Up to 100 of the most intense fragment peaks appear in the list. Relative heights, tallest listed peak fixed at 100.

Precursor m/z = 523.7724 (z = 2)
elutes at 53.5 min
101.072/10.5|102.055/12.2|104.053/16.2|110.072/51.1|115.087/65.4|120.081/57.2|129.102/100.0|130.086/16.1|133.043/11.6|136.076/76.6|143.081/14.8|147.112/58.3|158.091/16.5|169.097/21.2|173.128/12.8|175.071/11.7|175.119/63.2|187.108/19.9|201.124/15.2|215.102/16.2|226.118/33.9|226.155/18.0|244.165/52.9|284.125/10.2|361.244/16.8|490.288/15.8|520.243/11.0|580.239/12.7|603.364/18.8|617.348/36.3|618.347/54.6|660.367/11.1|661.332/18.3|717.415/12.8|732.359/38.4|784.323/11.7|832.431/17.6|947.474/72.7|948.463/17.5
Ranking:
1. VDDNIETIK (99%)
Modified residues: none | Share of listed intensity explained: 33% | Cleavages seen: 7 of 8 | Precursor neutral mass: 1045.530 Da
Fragment matches:
102.055  immonium E
129.102  y1-H2O
130.086  y1-NH3
147.112  y1
187.108  a2
215.102  b2
361.244  y3
490.288  y4
603.364  y5
717.415  y6
832.431  y7
947.474  y8

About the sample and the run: Protease for the digest: trypsin. Acquired on Q Exactive.